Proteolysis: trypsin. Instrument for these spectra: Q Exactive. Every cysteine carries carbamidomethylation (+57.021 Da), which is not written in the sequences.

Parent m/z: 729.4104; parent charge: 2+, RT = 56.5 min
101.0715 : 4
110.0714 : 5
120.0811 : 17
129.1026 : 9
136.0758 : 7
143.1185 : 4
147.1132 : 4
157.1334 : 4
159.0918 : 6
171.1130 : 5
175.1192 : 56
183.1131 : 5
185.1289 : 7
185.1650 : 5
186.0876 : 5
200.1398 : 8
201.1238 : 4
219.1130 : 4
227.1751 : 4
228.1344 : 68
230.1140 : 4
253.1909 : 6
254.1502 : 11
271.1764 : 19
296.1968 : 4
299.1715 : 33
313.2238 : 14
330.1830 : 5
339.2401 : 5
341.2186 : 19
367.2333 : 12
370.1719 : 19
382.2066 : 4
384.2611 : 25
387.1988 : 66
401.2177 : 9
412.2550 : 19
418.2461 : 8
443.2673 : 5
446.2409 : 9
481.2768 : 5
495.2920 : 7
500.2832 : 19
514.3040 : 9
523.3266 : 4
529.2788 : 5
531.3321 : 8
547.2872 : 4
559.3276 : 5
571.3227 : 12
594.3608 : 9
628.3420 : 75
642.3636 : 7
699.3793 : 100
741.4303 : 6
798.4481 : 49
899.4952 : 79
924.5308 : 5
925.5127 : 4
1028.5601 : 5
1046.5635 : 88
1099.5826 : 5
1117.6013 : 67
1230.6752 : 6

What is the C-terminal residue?
It is arginine (R).

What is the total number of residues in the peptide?
Peptide length = 15 residues.

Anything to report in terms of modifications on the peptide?
The answer is no.

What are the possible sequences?
GGLLAFTVAGAIPDR
Probability: 0.99

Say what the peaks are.
F immonium = 120.0811; int GL-28 = 143.1185; int LA-28 = 157.1334; int GL = 171.1130; y1 = 175.1192; int TV-18 = 183.1131; int LA = 185.1289; a3 = 200.1398; int TV = 201.1238; int AF = 219.1130; int LL = 227.1751; b3 = 228.1344; int VAGA = 299.1715; a4 = 313.2238; b4 = 341.2186; y3-17 = 370.1719; a5 = 384.2611; y3 = 387.1988; b5 = 412.2550; y4 = 500.2832; a6 = 531.3321; b6 = 559.3276; y5 = 571.3227; y6 = 628.3420; b7-18 = 642.3636; y7 = 699.3793; b8-18 = 741.4303; y8 = 798.4481; y9 = 899.4952; y10-18 = 1028.5601; y10 = 1046.5635; y11-18 = 1099.5826; y11 = 1117.6013; y12 = 1230.6752